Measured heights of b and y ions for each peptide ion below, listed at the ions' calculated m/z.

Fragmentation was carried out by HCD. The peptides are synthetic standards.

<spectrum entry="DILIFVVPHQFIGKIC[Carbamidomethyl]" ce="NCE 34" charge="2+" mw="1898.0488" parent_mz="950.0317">
<mz>179.048 229.118 292.133 342.202 420.228 455.286 477.249 501.763 550.289 590.333 599.824 602.355 701.423 722.892 737.401 800.492 865.460 1002.519 1099.572 1198.640 1297.708 1309.730 1422.814 1444.777 1557.861</mz>
<h>170 789 120 999 40 350 120 40 90 50 10 200 90 30 80 10 60 100 519 120 90 20 10 190 50</h>
<assignment>"y1" "b2" "y2" "b3" "y3" "b4" "y4" "y8²⁺" "y9²⁺" "y5" "y10²⁺" "b5" "b6" "y12²⁺" "y6" "b7" "y7" "y8" "y9" "y10" "y11" "b11" "b12" "y12" "y13"</assignment>
</spectrum>

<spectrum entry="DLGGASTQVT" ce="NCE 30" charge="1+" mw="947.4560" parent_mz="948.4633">
<mz>120.066 229.118 343.161 347.193 414.198 448.240 501.230 602.278 730.337 829.405</mz>
<h>120 150 599 120 999 140 360 200 350 260</h>
<assignment>"y1" "b2" "b4" "y3" "b5" "y4" "b6" "b7" "b8" "b9"</assignment>
</spectrum>

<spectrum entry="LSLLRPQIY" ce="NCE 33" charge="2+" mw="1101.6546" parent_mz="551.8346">
<mz>182.081 201.123 295.165 314.207 404.756 461.298 520.277 583.393 676.378 789.462 808.504 902.546 921.588 989.578</mz>
<h>579 350 200 70 150 50 130 290 470 699 889 899 220 999</h>
<assignment>"y1" "b2" "y2" "b3" "b7²⁺" "b8²⁺" "y4" "b5" "y5" "y6" "b7" "y7" "b8" "y8"</assignment>
</spectrum>

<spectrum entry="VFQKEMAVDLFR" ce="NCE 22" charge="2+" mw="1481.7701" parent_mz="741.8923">
<mz>375.203 618.824 692.358 720.404 851.444 980.487 1108.582</mz>
<h>500 999 500 500 500 999 500</h>
<assignment>"b3" "y10²⁺" "y11²⁺" "y6" "y7" "y8" "y9"</assignment>
</spectrum>

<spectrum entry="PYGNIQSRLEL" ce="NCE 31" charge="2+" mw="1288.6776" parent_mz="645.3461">
<mz>132.102 261.123 318.145 432.188 458.735 515.277 530.330 545.272 579.799 596.820 617.362 745.420 858.504 916.464 972.547 1029.548 1158.590 1192.632</mz>
<h>30 170 110 160 60 30 40 50 120 20 160 360 180 60 130 999 20 460</h>
<assignment>"y1" "b2" "b3" "b4" "b8²⁺" "b9²⁺" "y4" "b5" "b10²⁺" "y10²⁺" "y5" "y6" "y7" "b8" "y8" "b9" "b10" "y10"</assignment>
</spectrum>

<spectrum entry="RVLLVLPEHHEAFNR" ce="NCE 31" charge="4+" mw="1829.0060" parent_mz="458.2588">
<mz>175.119 256.177 289.162 369.261 379.513 387.188 417.207 436.230 455.718 482.345 507.267 520.239 568.765 581.413 625.307 636.310 674.841 694.497 773.369 910.428 1039.470 1136.523</mz>
<h>30 20 20 140 130 100 10 40 370 500 110 60 999 849 180 170 30 60 270 60 20 10</h>
<assignment>"y1" "b2" "y2" "b3" "y9³⁺" "y6²⁺" "y10³⁺" "y3" "y7²⁺" "b4" "y4" "y8²⁺" "y9²⁺" "b5" "y10²⁺" "y5" "y11²⁺" "b6" "y6" "y7" "y8" "y9"</assignment>
</spectrum>